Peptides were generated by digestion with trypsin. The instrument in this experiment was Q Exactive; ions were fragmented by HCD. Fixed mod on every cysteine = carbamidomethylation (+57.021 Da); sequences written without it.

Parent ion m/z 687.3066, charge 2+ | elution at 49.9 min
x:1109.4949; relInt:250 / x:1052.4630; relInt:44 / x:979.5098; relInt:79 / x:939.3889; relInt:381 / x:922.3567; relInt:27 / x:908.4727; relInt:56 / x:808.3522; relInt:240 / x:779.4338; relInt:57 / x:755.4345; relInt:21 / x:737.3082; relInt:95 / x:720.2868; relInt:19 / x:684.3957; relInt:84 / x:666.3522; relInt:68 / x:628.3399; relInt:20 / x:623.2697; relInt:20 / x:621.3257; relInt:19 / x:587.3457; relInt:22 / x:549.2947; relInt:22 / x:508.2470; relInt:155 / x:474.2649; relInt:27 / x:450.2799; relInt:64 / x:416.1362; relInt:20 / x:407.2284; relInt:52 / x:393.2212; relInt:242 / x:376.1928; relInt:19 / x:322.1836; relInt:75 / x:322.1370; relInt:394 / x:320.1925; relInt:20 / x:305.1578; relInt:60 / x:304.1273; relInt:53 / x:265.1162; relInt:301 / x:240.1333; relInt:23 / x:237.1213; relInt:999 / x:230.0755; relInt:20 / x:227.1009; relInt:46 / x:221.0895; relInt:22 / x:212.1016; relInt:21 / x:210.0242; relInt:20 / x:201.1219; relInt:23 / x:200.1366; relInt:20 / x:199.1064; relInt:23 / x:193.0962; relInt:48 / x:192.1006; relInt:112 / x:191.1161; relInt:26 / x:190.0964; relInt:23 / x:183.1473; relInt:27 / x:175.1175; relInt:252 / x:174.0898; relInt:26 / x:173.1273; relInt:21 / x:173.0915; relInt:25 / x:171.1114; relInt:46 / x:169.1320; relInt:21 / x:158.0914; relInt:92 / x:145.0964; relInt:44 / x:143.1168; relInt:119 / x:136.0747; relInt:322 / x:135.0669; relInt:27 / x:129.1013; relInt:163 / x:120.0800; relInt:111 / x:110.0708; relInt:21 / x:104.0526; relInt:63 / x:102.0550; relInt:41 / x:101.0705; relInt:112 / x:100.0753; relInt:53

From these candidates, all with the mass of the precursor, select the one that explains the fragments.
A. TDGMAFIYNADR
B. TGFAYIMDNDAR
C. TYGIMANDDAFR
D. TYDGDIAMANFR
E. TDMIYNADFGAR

The peptide is TYGIMANDDAFR (C).

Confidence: very high, 99%
Ions assigned: y1 at 175.1175 | y2 at 322.1836 | y3 at 393.2212 | y4 at 508.2470 | y5 at 623.2697 | y6 at 737.3082 | y7 at 808.3522 | y8 at 939.3889 | y10 at 1109.4949 | b2 at 265.1162 | b3 at 322.1370 | y1-NH3 at 158.0914 | y2-NH3 at 305.1578 | y3-NH3 at 376.1928 | y6-NH3 at 720.2868 | y8-NH3 at 922.3567 | b3-H2O at 304.1273 | a2 at 237.1213 | int. GI-CO at 143.1168 | int. GI at 171.1114 | int. YG-CO at 193.0962 | int. YG at 221.0895 | int. ND at 230.0755 | int. ANDD at 416.1362 | imm M at 104.0526 | imm F at 120.0800 | imm Y at 136.0747